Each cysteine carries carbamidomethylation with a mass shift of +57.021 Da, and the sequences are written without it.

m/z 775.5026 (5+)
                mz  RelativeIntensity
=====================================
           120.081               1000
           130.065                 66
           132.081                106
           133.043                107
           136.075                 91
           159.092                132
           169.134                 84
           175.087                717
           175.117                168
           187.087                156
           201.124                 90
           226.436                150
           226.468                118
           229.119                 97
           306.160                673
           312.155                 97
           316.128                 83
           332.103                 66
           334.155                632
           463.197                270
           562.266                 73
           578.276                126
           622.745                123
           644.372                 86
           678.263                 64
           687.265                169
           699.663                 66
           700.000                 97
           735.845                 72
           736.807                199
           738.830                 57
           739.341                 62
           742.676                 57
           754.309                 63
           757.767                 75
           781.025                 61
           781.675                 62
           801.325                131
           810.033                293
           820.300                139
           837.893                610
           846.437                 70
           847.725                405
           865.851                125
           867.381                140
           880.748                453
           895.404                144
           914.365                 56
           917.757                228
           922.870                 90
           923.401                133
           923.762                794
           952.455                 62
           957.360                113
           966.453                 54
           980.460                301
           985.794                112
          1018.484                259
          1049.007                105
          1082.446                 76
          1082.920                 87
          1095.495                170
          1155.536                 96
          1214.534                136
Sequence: GNCFCYGHASECAPVDGFNEEVEGMVHGHCMCR
Estimated confidence: probable
PTMs: only the fixed ones | Monoisotopic mass: 3872.4775 Da | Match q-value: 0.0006 | Measured neutral mass: 3872.477 Da
Assignments: 120.081 imm. F | 133.043 imm. C(cam) | 136.075 imm. Y | 175.117 y_1 | 312.155 int PVD | 332.103 b_3 | 622.745 y_10^2+ | 678.263 y_11-H2O^2+ | 687.265 y_11^2+ | 736.807 y_12^2+ | 757.767 b_13^2+ | 801.325 y_13^2+ | 820.300 y_6 | 865.851 y_14^2+ | 914.365 y_15-NH3^2+ | 922.870 y_15^2+ | 957.360 y_7 | 1082.446 y_18^2+

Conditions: The material is from Homo sapiens. The sample: material: decellularized placental extracellular matrix. Proteins were digested with trypsin. The instrument in this experiment was Orbitrap Exploris 480.